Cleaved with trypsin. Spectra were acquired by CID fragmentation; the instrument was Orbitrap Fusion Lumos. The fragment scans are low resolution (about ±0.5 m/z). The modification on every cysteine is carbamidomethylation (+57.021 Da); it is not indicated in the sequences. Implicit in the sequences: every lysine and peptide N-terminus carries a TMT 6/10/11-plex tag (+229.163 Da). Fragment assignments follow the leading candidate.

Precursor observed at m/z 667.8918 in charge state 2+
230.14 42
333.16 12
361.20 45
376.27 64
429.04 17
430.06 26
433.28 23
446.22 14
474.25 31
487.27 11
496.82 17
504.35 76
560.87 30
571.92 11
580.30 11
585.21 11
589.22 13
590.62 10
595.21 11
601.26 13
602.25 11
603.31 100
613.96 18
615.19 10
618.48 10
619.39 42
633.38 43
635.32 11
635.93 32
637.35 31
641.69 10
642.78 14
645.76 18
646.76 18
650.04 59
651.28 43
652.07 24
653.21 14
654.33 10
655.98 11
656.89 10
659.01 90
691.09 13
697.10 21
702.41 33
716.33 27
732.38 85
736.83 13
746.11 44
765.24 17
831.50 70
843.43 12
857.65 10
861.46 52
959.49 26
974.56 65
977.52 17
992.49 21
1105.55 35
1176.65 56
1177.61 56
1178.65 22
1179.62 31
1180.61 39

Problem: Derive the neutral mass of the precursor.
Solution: It comes to 1333.769 Da, via (m/z − 1.00728) × 2.

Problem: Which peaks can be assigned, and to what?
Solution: 376.27 is y1 +K, 504.35 is y2 +Q, 633.38 is y3 +E, 732.38 is y4 +V, 861.46 is y5 +E, 974.56 is y6 +I, 361.20 is b1 +M, 474.25 is b2 +I, 603.31 is b3 +E, 702.41 is b4 +V, 831.50 is b5 +E, 959.49 is b6 +Q, 487.27 is y2-NH3, 843.43 is y5-H2O, 333.16 is a1, 446.22 is a2, 659.01 is precursor-H2O++

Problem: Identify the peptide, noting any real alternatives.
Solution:
  MIEVEQK [fairly confident]
  LMEIDQK [doubtful]
More than one peptide fits the precursor and some of the fragments.